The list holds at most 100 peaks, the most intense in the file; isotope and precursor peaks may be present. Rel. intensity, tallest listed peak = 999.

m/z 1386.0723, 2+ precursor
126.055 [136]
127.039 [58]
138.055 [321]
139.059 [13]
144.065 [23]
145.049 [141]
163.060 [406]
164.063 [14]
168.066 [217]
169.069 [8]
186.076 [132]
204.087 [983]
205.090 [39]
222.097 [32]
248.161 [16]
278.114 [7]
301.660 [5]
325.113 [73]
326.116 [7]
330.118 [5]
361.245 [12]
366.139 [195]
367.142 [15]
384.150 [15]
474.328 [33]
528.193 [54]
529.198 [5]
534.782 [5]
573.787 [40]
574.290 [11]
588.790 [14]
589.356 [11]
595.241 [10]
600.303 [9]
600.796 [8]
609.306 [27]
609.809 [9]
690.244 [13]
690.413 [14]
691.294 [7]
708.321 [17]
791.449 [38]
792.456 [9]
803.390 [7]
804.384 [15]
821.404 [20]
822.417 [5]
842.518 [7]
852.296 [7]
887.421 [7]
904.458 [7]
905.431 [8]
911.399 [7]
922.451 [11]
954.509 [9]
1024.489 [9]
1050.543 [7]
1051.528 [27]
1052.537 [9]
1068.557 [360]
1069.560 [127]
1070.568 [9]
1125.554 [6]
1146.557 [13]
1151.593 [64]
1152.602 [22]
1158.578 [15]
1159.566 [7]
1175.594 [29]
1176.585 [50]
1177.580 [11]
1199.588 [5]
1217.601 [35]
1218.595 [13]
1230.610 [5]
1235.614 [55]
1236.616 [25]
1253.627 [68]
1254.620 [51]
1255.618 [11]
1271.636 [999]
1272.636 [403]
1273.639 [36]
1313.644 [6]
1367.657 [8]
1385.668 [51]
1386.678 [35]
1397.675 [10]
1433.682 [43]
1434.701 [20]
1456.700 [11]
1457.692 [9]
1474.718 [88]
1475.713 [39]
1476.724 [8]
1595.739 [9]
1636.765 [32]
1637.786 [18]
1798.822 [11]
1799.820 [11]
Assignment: N[Glycan:HexNAc2Hex8]YTTDLLTK
P(correct): 90%
Chemical formula: C111H183N13O67; Bond coverage: 6 of 8; Taxon: Mus musculus; Observed mass: 2770.130 Da; Order not shown by the fragments: N1-Y2
Fragment matches: 138.055 ox HexNAc fragment; 139.059 ox HexNAc fragment isotope; 144.065 ox HexNAc fragment; 168.066 ox HexNAc-2H2O; 169.069 ox HexNAc-2H2O isotope; 186.076 ox HexNAc-H2O; 204.087 ox HexNAc; 205.090 ox HexNAc isotope; 248.161 y2; 361.245 y3; 366.139 ox HexHexNAc; 367.142 ox HexHexNAc isotope; 474.328 y4; 528.193 ox Hex2HexNAc; 529.198 ox Hex2HexNAc isotope; 589.356 y5; 708.321 b6; 791.449 y7; 792.456 y7 isotope; 804.384 b7-NH3; 821.404 b7; 922.451 b8; 1068.557 Y0; 1069.560 Y0 isotope; 1070.568 Y0 2nd isotope; 1271.636 Y1; 1272.636 Y1 isotope; 1273.639 Y1 2nd isotope; 1474.718 Y2; 1475.713 Y2 isotope; 1476.724 Y2 2nd isotope; 1636.765 Y3; 1798.822 Y4; 1799.820 Y4 isotope

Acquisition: Organism(s): Mus musculus. Sample conditions: material: bone marrow-derived macrophages; genotype: wild type; treatment: LPS plus ATP; dose: LPS 500 ng/mL, ATP 5 mM; extract: anti-ASC immunoprecipitation. The enzyme used for digestion was trypsin. Mass spectrometer: Q Exactive HF. Fragmentation method: HCD.